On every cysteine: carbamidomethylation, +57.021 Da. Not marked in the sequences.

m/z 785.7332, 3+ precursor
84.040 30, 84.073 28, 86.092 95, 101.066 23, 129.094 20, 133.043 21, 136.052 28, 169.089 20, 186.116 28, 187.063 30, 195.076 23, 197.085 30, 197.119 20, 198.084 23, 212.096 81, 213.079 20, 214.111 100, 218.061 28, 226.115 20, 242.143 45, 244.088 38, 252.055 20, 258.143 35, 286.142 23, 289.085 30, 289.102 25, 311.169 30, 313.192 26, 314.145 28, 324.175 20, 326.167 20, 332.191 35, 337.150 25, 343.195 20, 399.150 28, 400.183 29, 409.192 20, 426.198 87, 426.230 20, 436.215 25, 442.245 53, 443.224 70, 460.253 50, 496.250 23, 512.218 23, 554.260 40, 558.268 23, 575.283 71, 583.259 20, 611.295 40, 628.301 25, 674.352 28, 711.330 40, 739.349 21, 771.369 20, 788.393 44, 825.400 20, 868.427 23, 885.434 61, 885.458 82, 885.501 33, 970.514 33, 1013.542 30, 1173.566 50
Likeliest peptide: VNVGEETLQIVCGAPNVDQGQK (confidence 90%)
PTMs: only the fixed ones
Precursor error: +10.2 ppm
Bonds covered: 8 of 21
Protein: Putative tRNA-binding protein YtpR (ytpR, O34943)
Position in protein: 118-139
Taxon: Bacillus subtilis
Neutral mass: 2354.178 Da
Fragment annotation:
332.191,y(3)
460.253,y(4)
575.283,y(5)
674.352,y(6)
788.393,y(7)
885.434,y(8)
443.224,y(8)(2+)
313.192,b(3)
628.301,b(6)
258.143,y(2)-17
442.245,y(4)-18
771.369,y(7)-17
868.427,y(8)-17
711.330,b(7)-18
825.400,b(8)-17
286.142,int VGE
314.145,int QGQ
400.183,int NVGE
426.198,int PNVD
554.260,int PNVDQ
133.043,immonium C(cam)

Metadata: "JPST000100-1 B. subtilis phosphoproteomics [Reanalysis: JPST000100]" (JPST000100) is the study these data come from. Taxonomy: Bacillus subtilis. The sample: extract: phosphopeptide enrichment. Digest: trypsin. Spectra from TripleTOF 5600.